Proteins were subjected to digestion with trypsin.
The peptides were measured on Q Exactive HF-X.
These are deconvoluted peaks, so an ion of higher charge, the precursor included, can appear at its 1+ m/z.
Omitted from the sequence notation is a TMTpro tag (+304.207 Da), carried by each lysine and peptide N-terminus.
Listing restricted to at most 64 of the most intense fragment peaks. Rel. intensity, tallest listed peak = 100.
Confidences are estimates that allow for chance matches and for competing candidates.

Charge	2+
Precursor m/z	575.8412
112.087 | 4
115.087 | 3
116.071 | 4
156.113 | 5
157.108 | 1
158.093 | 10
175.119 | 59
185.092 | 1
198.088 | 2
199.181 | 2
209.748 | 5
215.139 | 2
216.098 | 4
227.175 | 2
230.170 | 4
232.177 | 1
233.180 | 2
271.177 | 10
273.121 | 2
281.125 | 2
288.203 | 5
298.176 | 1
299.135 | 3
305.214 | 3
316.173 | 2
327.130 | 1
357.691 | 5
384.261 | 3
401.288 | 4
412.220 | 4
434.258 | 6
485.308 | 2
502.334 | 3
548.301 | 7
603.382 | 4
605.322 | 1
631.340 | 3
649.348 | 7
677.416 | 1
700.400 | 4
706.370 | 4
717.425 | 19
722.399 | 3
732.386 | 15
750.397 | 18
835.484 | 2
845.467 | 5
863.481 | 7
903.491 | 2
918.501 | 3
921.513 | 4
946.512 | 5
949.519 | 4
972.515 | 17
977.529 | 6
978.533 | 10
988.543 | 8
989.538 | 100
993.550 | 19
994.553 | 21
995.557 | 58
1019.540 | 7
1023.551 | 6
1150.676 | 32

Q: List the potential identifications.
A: ENTTLLR
Confidence in the match: very strong, 99%

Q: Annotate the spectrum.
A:
  175.119 y1
  288.203 y2
  401.288 y3
  502.334 y4
  603.382 y5
  717.425 y6
  434.258 b1
  548.301 b2
  649.348 b3
  750.397 b4
  863.481 b5
  157.108 y1-H2O
  158.093 y1-NH3
  271.177 y2-NH3
  384.261 y3-NH3
  485.308 y4-NH3
  700.400 y6-NH3
  631.340 b3-H2O
  732.386 b4-H2O
  845.467 b5-H2O
  722.399 a4
  835.484 a5
  1150.676 parent
  112.087 imm. R-NH3
  305.214 whole tag

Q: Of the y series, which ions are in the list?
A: y1, y2, y3, y4, y5 and y6.